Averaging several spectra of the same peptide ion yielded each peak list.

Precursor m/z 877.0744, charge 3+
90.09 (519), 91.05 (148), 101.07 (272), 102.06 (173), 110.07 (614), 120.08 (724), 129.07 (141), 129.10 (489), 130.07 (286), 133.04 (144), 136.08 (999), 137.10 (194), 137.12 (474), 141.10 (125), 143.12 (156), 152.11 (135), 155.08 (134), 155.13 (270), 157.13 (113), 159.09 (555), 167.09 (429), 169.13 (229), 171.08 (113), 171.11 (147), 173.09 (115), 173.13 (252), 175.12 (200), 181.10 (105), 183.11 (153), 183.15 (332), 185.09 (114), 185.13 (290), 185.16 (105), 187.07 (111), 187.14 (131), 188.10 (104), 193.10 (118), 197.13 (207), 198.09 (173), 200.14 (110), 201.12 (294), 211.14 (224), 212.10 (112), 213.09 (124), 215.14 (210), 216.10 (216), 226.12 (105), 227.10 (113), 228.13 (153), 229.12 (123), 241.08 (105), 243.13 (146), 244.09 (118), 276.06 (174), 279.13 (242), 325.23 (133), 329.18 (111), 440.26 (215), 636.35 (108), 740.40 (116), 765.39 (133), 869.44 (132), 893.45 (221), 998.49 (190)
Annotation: 216.10: b2, 329.18: b3, 198.09: b2-H2O, 188.10: a2, 101.07: imm Q, 102.06: imm E, 110.07: imm H, 133.04: imm C(cam), 159.09: imm W
Putative peptide: NTLLHEQW(cm)C(cam)DLLEENSVDAVK(cm) (60%); alternatively something unlisted (40%)

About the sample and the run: The origin of the sample is Escherichia coli. Fragmentation | HCD.